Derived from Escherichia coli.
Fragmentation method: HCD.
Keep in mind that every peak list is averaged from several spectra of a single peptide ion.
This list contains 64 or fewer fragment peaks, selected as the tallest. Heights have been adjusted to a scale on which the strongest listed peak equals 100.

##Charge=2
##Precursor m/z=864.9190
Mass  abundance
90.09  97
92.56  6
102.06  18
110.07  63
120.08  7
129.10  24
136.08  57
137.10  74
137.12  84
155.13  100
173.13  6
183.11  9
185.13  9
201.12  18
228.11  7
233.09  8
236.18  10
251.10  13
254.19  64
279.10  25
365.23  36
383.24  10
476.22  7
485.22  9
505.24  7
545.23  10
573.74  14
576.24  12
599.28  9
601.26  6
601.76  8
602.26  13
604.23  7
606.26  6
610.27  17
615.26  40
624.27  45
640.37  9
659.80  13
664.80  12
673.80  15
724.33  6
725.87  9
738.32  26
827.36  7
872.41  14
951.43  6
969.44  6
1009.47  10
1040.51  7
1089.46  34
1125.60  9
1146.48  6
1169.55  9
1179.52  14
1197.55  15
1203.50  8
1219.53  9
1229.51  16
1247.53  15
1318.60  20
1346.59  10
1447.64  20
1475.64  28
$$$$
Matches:
#1 YDSTHGR[+10.0083]FDGTVEVK[+8.0142], almost certain, 99%
Mods: a heavy SILAC label on R7 and a heavy SILAC label on K15
Molecular formula: C62[13C]12H111N15[15N]6O26
Bond coverage: 9 of 14
From protein: Glyceraldehyde-3-phosphate dehydrogenase A (gapA, P0A9B2)
Protein's organism: Escherichia coli
Stretches of unproven order: Y1-D2, S3-H5, G6-R7, F8-D9
Peaks accounted for: 155.13 y1; 254.19 y2; 383.24 y3; 640.37 y6; 1125.60 y10; 725.87 y13++; 279.10 b2; 604.23 b5; 827.36 b7; 1089.46 b9; 545.23 b9++; 1146.48 b10; 573.74 b10++; 1247.53 b11; 624.27 b11++; 1346.59 b12; 673.80 b12++; 1475.64 b13; 738.32 b13++; 137.12 y1-H2O; 236.18 y2-H2O; 365.23 y3-H2O; 1229.51 b11-H2O; 615.26 b11-H2O++; 664.80 b12-H2O++; 251.10 a2; 576.24 a5; 1219.53 a11; 1318.60 a12; 1447.64 a13; 173.13 int. TV-CO; 183.11 int. TV-H2O; 201.12 int. TV; 102.06 Imm-E; 110.07 Imm-H; 120.08 Imm-F; 136.08 Imm-Y